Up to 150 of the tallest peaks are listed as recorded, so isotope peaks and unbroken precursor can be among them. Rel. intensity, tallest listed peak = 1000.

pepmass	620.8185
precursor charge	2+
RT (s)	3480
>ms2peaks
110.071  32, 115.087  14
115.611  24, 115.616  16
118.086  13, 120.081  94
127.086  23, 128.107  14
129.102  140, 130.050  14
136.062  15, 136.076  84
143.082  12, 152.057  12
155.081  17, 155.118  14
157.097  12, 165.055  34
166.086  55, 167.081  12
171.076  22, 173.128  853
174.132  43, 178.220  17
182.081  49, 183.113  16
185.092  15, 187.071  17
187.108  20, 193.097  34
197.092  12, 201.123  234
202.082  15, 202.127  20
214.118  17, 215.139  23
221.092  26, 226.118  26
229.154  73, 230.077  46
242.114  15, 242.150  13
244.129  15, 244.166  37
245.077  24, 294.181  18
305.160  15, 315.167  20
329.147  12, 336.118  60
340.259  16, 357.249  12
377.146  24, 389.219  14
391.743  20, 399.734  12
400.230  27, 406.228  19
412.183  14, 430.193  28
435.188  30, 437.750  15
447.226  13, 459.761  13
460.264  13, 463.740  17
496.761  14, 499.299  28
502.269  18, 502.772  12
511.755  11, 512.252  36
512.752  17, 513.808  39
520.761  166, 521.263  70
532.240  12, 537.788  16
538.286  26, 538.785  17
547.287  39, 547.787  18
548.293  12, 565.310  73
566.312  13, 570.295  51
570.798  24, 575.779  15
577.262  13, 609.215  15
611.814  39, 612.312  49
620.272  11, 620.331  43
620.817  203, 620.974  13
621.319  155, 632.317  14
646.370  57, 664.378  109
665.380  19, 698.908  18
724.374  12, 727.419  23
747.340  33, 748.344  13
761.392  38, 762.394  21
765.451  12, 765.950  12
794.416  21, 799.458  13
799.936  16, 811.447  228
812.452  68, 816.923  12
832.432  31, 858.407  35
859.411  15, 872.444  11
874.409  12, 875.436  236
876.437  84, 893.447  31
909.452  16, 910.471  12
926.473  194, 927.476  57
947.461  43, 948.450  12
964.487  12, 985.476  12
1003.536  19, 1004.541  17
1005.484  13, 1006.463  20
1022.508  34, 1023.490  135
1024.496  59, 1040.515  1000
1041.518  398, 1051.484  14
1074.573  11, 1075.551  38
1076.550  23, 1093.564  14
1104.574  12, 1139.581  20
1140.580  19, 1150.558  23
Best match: TVNDFVRDKF
Assignment confidence: very strong
Mods: none; Formula: C56H85N15O17; Matched intensity: 69%; Bonds covered: 9 of 9; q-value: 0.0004
Fragment matches: {"120.08": "Imm-F", "166.09": "y1", "173.13": "a2", "174.13": "a2 13C", "183.11": "b2-H2O", "201.12": "b2", "202.08": "internal ND-CO", "202.13": "b2 13C", "214.12": "internal VN", "230.08": "internal ND", "244.13": "internal DK", "294.18": "y2", "315.17": "b3", "329.15": "internal VND", "377.15": "internal NDF", "400.23": "internal RDK", "406.23": "y6++", "412.18": "b4-H2O", "430.19": "b4", "463.74": "y7++", "499.30": "internal VRDK", "511.76": "y8-H2O++", "512.25": "y8-NH3++", "512.75": "y8-NH3++ 13C", "520.76": "y8++", "521.26": "y8++ 13C", "538.29": "b9++", "538.79": "b9++ 13C", "565.31": "y4", "566.31": "y4 13C", "570.30": "y9++", "570.80": "y9++ 13C", "577.26": "b5", "611.81": "p-H2O++", "612.31": "p-NH3++", "620.82": "p++", "621.32": "p++ 13C", "646.37": "y5-H2O", "664.38": "y5", "665.38": "y5 13C", "794.42": "y6-NH3", "811.45": "y6", "812.45": "y6 13C", "832.43": "b7", "909.45": "y7-NH3", "926.47": "y7", "927.48": "y7 13C", "947.46": "b8", "1022.51": "y8-H2O", "1023.49": "y8-NH3", "1024.50": "y8-NH3 13C", "1040.52": "y8", "1041.52": "y8 13C", "1075.55": "b9", "1076.55": "b9 13C", "1139.58": "y9", "1140.58": "y9 13C"}

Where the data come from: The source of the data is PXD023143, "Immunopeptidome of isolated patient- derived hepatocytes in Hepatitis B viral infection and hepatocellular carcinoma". In terms of species, the sample is from Homo sapiens. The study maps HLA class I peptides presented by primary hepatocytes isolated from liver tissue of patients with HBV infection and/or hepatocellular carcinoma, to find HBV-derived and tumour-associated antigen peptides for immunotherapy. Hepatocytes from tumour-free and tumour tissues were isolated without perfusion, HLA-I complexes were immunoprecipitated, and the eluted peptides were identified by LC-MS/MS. The sample: extract: HLA-I bound peptides (immunoprecipitation). Measurement was carried out with no protease digestion. Fragment spectra were generated by HCD and measured on Orbitrap Fusion Lumos.